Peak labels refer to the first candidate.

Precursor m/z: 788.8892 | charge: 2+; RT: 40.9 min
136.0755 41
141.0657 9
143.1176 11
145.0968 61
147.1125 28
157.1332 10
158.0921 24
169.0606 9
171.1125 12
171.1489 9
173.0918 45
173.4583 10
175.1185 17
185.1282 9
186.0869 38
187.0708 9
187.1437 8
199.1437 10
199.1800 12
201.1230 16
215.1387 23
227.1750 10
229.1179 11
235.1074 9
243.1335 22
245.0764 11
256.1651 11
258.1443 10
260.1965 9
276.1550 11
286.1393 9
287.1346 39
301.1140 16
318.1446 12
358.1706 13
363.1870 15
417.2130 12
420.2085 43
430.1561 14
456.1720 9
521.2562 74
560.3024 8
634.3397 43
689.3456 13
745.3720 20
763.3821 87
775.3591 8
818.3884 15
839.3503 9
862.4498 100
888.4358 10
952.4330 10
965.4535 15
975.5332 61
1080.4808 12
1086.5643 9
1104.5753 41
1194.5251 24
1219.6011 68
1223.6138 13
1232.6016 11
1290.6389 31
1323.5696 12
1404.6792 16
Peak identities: 147.11 is y1, 276.16 is y2, 363.19 is y3, 420.21 is y4, 521.26 is y5, 634.34 is y6, 763.38 is y7, 862.45 is y8, 975.53 is y9, 1104.58 is y10, 1219.60 is y11, 1290.64 is y12, 1404.68 is y13, 173.09 is b2, 287.13 is b3, 358.17 is b4, 258.14 is y2-18, 745.37 is y7-18, 1086.56 is y10-18, 456.17 is b5-17, 145.10 is a2, 158.09 is int(AN-28), 186.09 is int(AN), 187.07 is int(AD), 187.14 is int(IT-28), 201.12 is int(VE-28), 215.14 is int(IT), 229.12 is int(VE), 243.13 is int(EL), 245.08 is int(DE), 301.11 is int(NAD), 430.16 is int(NADE)
Best candidate: TANADELVEITGSEK (prob. 0.99)
Modified residues: none
Elemental formula: C65H109N17O28
Theoretical neutral mass: 1575.7628 Da
Error: +0.7 ppm
Matched intensity: 72%
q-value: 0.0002

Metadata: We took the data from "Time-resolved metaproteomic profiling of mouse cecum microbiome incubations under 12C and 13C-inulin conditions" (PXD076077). Proteins were proteolysed with trypsin. Fragmentation was carried out by HCD, with Orbitrap Fusion as the instrument.